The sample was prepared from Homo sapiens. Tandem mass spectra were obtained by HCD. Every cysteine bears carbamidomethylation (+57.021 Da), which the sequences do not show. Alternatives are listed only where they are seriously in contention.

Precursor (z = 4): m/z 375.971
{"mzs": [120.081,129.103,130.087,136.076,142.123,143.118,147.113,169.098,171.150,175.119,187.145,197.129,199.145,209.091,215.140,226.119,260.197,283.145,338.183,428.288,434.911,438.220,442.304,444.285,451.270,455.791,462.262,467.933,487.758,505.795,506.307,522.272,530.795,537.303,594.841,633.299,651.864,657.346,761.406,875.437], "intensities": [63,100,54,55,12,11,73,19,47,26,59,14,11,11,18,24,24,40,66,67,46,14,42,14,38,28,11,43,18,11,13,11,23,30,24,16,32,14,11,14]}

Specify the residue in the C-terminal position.
Lysine, K.

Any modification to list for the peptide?
The answer is no.

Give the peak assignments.
147.11 -> y1 +K; 260.20 -> y2 +L; 428.29 -> y4 +PA; 530.80 -> y9 2+; 594.84 -> y10 2+ +K; 651.86 -> y11 2+ +N; 434.91 -> y11 3+; 467.93 -> y12 3+ +V; 199.15 -> b2 +VV; 129.10 -> y1-H2O; 130.09 -> y1-NH3; 171.15 -> a2; 169.10 -> int PA; 120.08 -> immonium F

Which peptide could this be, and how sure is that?
VVNKDVFRDPALK
Certainty: 99%
Not ruled out: none close

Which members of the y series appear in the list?
y1, y2, y4, y9, y10, y11 and y12.

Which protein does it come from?
Large ribosomal subunit protein eL27 (RPL27, P61353), residues 95 to 107.

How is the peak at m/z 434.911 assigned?
The peak at m/z 434.911 comes from y11 3+, that is, the last 11 residues (NKDVFRDPALK), charge 3+.